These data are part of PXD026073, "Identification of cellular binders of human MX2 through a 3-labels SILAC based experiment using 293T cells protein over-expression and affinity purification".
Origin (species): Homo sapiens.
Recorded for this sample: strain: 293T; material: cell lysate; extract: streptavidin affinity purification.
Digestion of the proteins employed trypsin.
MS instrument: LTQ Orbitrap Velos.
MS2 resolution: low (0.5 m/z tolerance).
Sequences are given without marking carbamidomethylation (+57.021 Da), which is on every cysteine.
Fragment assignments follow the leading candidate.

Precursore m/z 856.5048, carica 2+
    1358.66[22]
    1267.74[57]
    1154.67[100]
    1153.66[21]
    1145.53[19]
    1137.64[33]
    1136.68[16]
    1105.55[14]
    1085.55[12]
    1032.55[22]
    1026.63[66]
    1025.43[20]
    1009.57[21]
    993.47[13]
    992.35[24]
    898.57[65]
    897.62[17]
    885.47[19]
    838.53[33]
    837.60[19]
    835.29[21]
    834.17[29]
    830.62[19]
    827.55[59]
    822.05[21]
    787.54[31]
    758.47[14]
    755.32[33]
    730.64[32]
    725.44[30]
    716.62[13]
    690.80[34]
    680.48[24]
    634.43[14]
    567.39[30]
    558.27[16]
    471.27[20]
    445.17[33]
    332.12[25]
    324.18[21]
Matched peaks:
y5	567.39
y6	680.48
y7	827.55
y8	898.57
y9	1026.63
y10	1154.67
y11	1267.74
y11(2+)	634.43
y12(2+)	690.80
y13(2+)	755.32
b3	332.12
b4	445.17
b5	558.27
b8	885.47
b9	1032.55
b10	1145.53
b12	1358.66
y9-NH3	1009.57
y10-H2O	1136.68
y10-NH3	1137.64
Match: AMEIIQQAFINVAK[Label:2H(4)]K[Label:2H(4)]
Assignment confidence: secure, 99%
PTMs: a SILAC label on K14 and a SILAC label on K15 | Chemical formula: C77H122[2H]8N20O21S | Theoretical neutral mass: 1710.9942 Da | Precursor mass error: +0.5 ppm | Share of listed intensity explained: 62% | Cleavages seen: 10 of 14 | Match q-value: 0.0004 | Protein: Interferon-induced GTP-binding protein Mx2 (MX2, P20592) | Location: 523-537 | Protein's organism: Homo sapiens | Order not shown by the fragments: A1-M2, N11-V12, A13-K15